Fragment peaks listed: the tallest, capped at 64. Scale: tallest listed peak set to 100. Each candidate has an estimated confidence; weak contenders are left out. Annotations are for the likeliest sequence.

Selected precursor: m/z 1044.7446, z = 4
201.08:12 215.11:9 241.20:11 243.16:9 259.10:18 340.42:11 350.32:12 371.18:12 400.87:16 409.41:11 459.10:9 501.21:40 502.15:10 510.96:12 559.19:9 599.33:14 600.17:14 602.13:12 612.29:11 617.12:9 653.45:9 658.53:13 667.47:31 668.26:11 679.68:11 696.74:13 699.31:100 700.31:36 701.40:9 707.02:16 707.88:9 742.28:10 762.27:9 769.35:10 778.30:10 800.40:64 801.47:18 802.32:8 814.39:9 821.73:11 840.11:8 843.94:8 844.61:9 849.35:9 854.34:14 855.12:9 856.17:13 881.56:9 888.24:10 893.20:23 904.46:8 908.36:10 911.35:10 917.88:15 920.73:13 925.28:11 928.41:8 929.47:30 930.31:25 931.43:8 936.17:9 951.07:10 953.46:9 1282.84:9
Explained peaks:
501.21 y4+
602.13 y5+ +T
699.31 y6+ +P
350.32 y6++
800.40 y7+ +T
400.87 y7++
929.47 y8+ +E
617.12 b6+
667.47 b13++
911.35 y8-H2O+
769.35 b8-H2O+
502.15 y4+ isotope
700.31 y6+ isotope
801.47 y7+ isotope
ID: GLGC[Carbamidomethyl]QTLGPHNPTPPPSLDM[Oxidation]FAEELAEEELETPTPTQR
Reliability: 90%
Mods: carbamidomethylation on C4 and oxidation on M20 | Chemical formula: C179H279N47O64S2 | Theoretical neutral mass: 4174.9463 Da | Precursor error: +0.7 ppm | Matched intensity: 41% | Cleavages seen: 7 of 37 | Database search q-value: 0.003 | Neutral mass: 4174.949 Da

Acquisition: Digested with trypsin. Fragmented using HCD. Expect fragment mass errors of up to 0.5 m/z.